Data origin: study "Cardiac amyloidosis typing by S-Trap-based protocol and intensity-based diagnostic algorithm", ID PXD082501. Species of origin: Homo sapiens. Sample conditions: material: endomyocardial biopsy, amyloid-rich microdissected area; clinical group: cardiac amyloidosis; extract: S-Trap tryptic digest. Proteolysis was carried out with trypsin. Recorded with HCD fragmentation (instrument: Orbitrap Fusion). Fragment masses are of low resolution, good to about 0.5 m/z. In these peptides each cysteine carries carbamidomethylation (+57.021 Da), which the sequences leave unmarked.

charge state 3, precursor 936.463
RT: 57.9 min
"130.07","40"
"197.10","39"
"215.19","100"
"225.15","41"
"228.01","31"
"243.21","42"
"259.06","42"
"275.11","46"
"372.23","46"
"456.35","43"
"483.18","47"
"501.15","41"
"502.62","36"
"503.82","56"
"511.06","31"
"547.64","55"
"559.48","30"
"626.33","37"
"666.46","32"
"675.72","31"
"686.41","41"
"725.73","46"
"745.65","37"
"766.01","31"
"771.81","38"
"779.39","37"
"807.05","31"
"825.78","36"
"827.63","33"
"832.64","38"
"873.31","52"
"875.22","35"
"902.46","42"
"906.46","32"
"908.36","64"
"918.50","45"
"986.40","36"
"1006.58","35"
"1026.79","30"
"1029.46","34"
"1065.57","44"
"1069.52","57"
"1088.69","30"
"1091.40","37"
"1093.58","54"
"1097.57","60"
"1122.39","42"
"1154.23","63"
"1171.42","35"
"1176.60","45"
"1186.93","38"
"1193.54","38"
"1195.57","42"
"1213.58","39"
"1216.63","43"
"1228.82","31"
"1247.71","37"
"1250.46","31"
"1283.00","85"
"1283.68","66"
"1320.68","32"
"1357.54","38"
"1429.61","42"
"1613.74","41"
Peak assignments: y2 = 275.11, y5 = 666.46, y6 = 779.39, y8 = 1006.58, y9 = 1093.58, y14++ = 725.73, y20++ = 1097.57, y21++ = 1154.23, y23++ = 1283.00, b2 = 243.21, b3 = 372.23, b4 = 501.15, b8 = 986.40, b10 = 1228.82, b11 = 1357.54, b14++ = 771.81, b15 = 1613.74, y20-H2O++ = 1088.69, a2 = 215.19
Top hit: ELEEISERLEEAGGATSVQIEM[+15.9949]N[+0.9840]KK (fairly high)
Modified residues: oxidation on M22 and deamidation on N23
Calculated mass: 2806.3542 Da
Bonds covered: 14 of 24
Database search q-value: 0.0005
Observed mass: 2806.367 Da